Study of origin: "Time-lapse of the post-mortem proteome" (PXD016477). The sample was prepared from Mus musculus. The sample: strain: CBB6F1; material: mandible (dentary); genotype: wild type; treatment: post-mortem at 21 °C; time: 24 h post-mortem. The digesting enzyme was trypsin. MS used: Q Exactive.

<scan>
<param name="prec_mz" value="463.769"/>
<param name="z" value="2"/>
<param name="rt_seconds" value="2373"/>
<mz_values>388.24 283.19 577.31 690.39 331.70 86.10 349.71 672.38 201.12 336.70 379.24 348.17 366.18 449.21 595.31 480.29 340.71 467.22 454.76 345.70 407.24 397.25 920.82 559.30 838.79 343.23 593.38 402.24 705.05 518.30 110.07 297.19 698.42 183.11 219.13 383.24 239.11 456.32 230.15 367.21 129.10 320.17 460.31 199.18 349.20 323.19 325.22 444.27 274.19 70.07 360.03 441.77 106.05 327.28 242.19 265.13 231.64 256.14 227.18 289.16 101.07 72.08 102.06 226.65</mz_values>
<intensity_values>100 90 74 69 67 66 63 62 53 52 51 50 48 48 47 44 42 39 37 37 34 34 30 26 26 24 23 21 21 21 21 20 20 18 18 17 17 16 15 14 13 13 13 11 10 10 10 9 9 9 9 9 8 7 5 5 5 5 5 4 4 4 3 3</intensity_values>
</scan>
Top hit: EVHTKIIS
Match confidence: 99%
Molecular formula: C41H71N11O13
Calculated monoisotopic mass: 925.5233 Da
Explained intensity: 54%
Bonds covered: 6 of 7
Observed mass: 925.523 Da
Peptide ends: one end was not made by the enzyme
Marked peaks: 577.31 b5-18; 690.39 b6-18; 86.10 immonium L/I; 349.71 y6(2+); 201.12 a2; 348.17 b3-18; 366.18 b3; 449.21 b4-18; 595.31 b5; 480.29 int. HTKI; 340.71 y6-18(2+); 467.22 b4; 454.76 prec-18(2+); 345.70 b6-18(2+); 343.23 int. TKI; 402.24 b7-18(2+); 110.07 immonium H; 698.42 y6; 219.13 y2; 239.11 int. HT; 456.32 int. TKII; 230.15 int. TK; 367.21 int. HTK; 460.31 y4; 199.18 int. II-28; 349.20 int. HTK-18; 325.22 int. TKI-18; 106.05 y1; 242.19 int. KI; 227.18 int. II; 289.16 b5-18(2+); 72.08 immonium V; 102.06 a1